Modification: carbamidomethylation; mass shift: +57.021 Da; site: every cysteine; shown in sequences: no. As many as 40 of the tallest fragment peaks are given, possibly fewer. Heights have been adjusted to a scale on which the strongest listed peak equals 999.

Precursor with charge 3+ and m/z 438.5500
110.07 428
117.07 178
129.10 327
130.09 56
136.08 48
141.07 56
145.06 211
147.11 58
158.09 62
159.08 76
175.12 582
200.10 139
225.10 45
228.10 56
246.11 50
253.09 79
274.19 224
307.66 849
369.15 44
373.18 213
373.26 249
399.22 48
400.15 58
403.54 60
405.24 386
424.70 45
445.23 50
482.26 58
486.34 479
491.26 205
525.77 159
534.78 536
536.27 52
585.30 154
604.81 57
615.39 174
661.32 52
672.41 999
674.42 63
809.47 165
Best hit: SGTSGDHGELVVR
Confidence: strong
Elemental formula: C53H88N18O21 | Calculated monoisotopic mass: 1312.6371 Da | Precursor error: -6.8 ppm | Explained intensity: 72% | Protein: Elongation factor 1-delta (EEF1D, P29692) | Observed mass: 1312.628 Da | Order not shown by the fragments: S1-G2, G5-D6
Annotated peaks: 110.07 -> Imm-H, 117.07 -> a(2), 141.07 -> int(GT-H2O), 145.06 -> b(2), 158.09 -> y(1)-NH3, 159.08 -> int(GT), 175.12 -> y(1), 225.10 -> int(DH-CO), 228.10 -> b(3)-H2O, 246.11 -> b(3), 253.09 -> int(DH), 274.19 -> y(2), 373.26 -> y(3), 405.24 -> y(7)^2, 482.26 -> y(9)-H2O^2, 486.34 -> y(4), 491.26 -> y(9)^2, 525.77 -> y(10)-H2O^2, 534.78 -> y(10)^2, 585.30 -> y(11)^2, 604.81 -> y(12)-H2O^2, 615.39 -> y(5), 672.41 -> y(6), 809.47 -> y(7)

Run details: The sample was obtained from Homo sapiens. Fragmentation type: HCD.